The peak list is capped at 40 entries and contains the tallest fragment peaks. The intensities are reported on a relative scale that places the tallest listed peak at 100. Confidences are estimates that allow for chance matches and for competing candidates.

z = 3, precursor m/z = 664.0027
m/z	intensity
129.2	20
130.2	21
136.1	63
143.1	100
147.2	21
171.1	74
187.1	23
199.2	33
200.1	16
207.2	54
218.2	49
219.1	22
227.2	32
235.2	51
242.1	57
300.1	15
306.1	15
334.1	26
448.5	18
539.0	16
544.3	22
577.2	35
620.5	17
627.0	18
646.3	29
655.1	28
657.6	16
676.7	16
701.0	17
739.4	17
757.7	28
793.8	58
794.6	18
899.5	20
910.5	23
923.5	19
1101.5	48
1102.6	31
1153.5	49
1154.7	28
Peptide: GLAYADFVDDEHLAAAIAK, probability 99%
Molecular formula: C90H136N22O29
Monoisotopic mass: 1988.9844 Da
Share of listed intensity explained: 54%
Backbone bonds with an ion: 11 of 18
Neutral mass: 1988.986 Da
Residues whose order the peaks leave open: G1-L2, D6-F7, E11-H12, A14-I17
Interpreted peaks: 130.2 y1-NH3; 136.1 imm. Y; 143.1 a2; 147.2 y1; 171.1 b2; 218.2 y2; 242.1 b3; 544.3 y6; 577.2 y11(2+); 627.0 y12(2+); 657.6 y7; 757.7 y14(2+); 793.8 y15(2+); 910.5 y17(2+); 923.5 y9; 1153.5 y11; 1154.7 y11 isotope

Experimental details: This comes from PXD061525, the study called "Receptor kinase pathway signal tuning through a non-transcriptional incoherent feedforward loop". Sample source (organism): Arabidopsis thaliana. Sample conditions: treatment: mock; material: seedlings; time: 2 h treatment; extract: anti-GFP immunoprecipitate, MAKR5 gel band 60-100 kDa. The enzyme used for digestion was trypsin. The data come from Orbitrap Fusion. Fragment masses are of low resolution, good to about 0.5 m/z.